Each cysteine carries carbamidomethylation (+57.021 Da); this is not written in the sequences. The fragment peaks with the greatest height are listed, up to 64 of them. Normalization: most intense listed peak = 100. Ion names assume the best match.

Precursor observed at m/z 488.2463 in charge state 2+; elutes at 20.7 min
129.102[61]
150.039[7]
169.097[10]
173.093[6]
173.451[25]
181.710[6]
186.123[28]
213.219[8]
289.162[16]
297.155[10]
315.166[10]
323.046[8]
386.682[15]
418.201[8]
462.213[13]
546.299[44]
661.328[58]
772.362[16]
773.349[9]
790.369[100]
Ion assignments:
y2 +NR 289.16
y3 +E 418.20
y4 +K 546.30
y5 +D 661.33
y6 +E 790.37
b2 +GK 186.12
b3 +E 315.17
y6-H2O 772.36
y6-NH3 773.35
y6-H2O++ 386.68
b2-NH3 169.10
b3-H2O 297.16
Sequence: GKEDKENR
Posterior probability: 99%
Modified residues: none
Precursor mass error: -0.1 ppm
Source protein: E3 ubiquitin-protein ligase HUWE1 (HUWE1, Q7Z6Z7)
Position in protein: 2708-2715
Protein's organism: Homo sapiens
Observed mass: 974.478 Da
Residues the ladder does not order: G1-K2, N7-R8

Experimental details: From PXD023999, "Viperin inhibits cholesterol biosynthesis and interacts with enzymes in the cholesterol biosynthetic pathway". Sample source (organism): Homo sapiens. Sample details: strain: HEK293T; material: cells; genotype: 3x-FLAG empty vector; treatment: anti-FLAG pull-down; extract: anti-FLAG immunoprecipitation. For digestion, trypsin was used. Fragmentation was carried out by HCD, with Orbitrap Fusion as the instrument.